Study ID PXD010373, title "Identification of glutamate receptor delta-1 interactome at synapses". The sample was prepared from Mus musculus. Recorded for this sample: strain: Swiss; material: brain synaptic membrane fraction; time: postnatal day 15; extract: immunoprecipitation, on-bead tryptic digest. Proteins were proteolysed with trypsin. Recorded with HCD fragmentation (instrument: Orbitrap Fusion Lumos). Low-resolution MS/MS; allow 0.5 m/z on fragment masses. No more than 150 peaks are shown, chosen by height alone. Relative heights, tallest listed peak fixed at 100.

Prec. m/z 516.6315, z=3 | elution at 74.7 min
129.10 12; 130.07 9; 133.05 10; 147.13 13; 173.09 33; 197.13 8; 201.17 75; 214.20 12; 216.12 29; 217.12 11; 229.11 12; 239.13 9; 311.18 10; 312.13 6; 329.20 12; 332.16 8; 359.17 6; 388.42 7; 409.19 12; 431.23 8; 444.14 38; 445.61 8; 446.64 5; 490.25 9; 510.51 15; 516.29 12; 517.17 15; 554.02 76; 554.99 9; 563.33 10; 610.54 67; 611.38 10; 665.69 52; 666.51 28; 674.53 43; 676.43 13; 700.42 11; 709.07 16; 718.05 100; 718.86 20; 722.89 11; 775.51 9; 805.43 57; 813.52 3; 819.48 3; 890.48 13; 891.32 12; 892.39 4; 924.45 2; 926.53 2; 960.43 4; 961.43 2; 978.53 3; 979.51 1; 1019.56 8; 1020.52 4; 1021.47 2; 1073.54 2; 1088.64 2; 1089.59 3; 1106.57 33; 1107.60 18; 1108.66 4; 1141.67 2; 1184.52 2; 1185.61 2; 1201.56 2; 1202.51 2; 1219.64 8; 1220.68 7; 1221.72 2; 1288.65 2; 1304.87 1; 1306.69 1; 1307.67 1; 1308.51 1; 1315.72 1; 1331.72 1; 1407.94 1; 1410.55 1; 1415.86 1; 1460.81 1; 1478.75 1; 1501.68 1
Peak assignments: 147.13 y1, 563.33 y4, 676.43 y5, 775.51 y6, 388.42 y6^2, 890.48 y7, 445.61 y7^2, 1019.56 y8, 510.51 y8^2, 1106.57 y9, 554.02 y9^2, 1219.64 y10, 610.54 y10^2, 674.53 y11^2, 718.05 y12^2, 201.17 b2, 329.20 b3, 1141.67 b10, 129.10 y1-18, 1088.64 y9-18, 1089.59 y9-17, 709.07 y12-18^2, 311.18 b3-18, 173.09 a2, 1020.52 y8 13C, 1107.60 y9 13C, 1220.68 y10 13C
Shortlist:
1) LSQISEDVIRLFK, secure
Mods: none
Elemental formula: C70H118N18O21
Mass error: +0.5 ppm
Bond coverage: 11 of 12
Protein's organism: Mus musculus
Observed mass: 1546.873 Da